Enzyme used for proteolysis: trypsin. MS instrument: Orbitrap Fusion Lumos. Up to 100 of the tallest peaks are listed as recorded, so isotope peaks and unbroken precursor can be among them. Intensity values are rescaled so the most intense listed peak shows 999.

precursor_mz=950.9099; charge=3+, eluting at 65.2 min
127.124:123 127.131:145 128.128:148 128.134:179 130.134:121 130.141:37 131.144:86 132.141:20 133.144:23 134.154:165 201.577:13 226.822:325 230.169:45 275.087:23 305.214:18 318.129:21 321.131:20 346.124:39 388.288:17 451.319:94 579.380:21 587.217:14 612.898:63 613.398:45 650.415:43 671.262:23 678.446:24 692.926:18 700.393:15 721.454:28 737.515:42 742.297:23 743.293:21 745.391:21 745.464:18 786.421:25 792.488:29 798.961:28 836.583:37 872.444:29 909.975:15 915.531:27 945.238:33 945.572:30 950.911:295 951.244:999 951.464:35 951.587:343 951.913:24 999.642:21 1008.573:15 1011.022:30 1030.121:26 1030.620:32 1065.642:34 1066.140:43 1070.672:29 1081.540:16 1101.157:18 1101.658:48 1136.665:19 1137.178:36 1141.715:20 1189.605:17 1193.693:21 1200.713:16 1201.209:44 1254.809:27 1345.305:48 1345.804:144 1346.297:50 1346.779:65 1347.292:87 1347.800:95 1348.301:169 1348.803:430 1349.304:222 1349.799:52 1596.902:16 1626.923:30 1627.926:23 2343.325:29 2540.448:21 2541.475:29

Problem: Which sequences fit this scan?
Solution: (tmtpro)-K(tmtpro)VYAAIEAGDK(tmtpro)AAAQK(tmtpro), 99%

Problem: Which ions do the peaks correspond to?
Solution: 127.124 reporter ion, 127.131 reporter ion, 128.128 reporter ion, 128.134 reporter ion, 130.134 reporter ion, 130.141 reporter ion, 131.144 reporter ion, 132.141 reporter ion, 133.144 reporter ion, 134.154 reporter ion, 305.214 tag ion, 451.319 y1, 579.380 y2, 612.898 y6++, 613.398 y6++ isotope, 650.415 y3, 721.454 y4, 737.515 b1, 792.488 y5, 798.961 y10++, 836.583 b2, 945.238 parent-NH3+++, 945.572 parent-NH3+++ isotope, 950.911 parent+++, 999.642 b3, 1030.121 b11++, 1030.620 b11++ isotope, 1065.642 b12++, 1066.140 b12++ isotope, 1070.672 b4, 1101.157 b13++, 1136.665 b14++, 1141.715 b5, 1200.713 b15++, 1201.209 b15++ isotope, 1254.809 b6, 1596.902 y10, 1626.923 b10, 1627.926 b10 isotope